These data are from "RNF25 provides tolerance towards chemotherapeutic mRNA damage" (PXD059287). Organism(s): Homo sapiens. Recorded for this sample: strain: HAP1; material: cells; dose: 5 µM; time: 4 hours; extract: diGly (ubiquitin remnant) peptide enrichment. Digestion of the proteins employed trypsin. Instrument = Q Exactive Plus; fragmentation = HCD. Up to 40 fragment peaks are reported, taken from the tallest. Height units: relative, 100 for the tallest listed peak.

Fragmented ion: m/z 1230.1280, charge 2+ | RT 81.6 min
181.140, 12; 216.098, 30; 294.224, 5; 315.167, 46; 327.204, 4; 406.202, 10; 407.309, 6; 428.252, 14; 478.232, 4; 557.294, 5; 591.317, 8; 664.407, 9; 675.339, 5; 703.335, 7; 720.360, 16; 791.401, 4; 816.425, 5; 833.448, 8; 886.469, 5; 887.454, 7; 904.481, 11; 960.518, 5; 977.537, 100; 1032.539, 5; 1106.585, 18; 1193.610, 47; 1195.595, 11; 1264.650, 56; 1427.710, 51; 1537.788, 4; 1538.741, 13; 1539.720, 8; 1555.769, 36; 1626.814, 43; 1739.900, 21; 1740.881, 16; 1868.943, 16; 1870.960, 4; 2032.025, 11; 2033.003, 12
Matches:
1. TNVLYELAQYASEPSEQELLR[Label:13C(6)] - 99%
PTMs: a heavy SILAC label on R21; Formula: C102[13C]6H169N27O38; Precursor error: +3.7 ppm; Explained intensity: 90%; Bond coverage: 16 of 20; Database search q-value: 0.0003; From protein: NADPH--cytochrome P450 reductase (POR, P16435); Protein positions: 383-403; Organism: Homo sapiens; Stretches of unproven order: T1-N2, P14-E16, Q17-E18
Ion assignments:
y1 181.140
y2 294.224
y3 407.309
y5 664.407
y8 977.537
y9 1106.585
y10 1193.610
y11 1264.650
y12 1427.710
y13 1555.769
y14 1626.814
y15 1739.900
y16 1868.943
y17 2032.025
b2 216.098
b3 315.167
b4 428.252
b5 591.317
b6 720.360
b7 833.448
b8 904.481
b9 1032.539
b10 1195.595
y8-NH3 960.518
y13-NH3 1538.741
b6-NH3 703.335
b7-NH3 816.425
b8-H2O 886.469
b8-NH3 887.454
NVL internal 327.204